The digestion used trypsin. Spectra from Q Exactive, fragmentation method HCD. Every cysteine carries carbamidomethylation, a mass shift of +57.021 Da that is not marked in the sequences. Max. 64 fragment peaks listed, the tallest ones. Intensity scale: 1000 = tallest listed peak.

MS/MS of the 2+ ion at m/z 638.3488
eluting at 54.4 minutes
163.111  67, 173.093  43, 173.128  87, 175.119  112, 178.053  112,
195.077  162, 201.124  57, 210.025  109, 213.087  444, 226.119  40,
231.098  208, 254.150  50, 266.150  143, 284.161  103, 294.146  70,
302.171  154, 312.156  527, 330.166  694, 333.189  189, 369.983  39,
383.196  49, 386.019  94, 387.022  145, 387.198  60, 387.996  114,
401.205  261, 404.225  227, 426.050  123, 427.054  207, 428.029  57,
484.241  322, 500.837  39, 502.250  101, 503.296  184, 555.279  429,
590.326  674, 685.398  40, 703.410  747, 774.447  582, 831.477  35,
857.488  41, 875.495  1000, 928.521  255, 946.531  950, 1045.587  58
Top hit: (+42.01)-STVATALSVAGTR (confidence 99%)
Modified residues: acetylation on the N-terminus
Theoretical neutral mass: 1274.6830 Da
Precursor mass error: +0.0 ppm
Explained intensity: 83%
Backbone bonds with an ion: 10 of 12
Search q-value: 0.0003
Precursor neutral mass: 1274.683 Da
Order not shown by the fragments: S1-T2, G11-T12
Fragment ions: {"175.119": "y1", "333.189": "y3", "404.225": "y4", "503.296": "y5", "590.326": "y6", "703.410": "y7", "774.447": "y8", "875.495": "y9", "946.531": "y10", "231.098": "b2", "330.166": "b3", "401.205": "b4", "502.250": "b5", "387.198": "y4-17", "685.398": "y7-18", "857.488": "y9-18", "928.521": "y10-18", "213.087": "b2-18", "312.156": "b3-18", "383.196": "b4-18", "484.241": "b5-18", "555.279": "b6-18", "302.171": "a3", "173.093": "int AT", "173.128": "int TV-28", "201.124": "int TV"}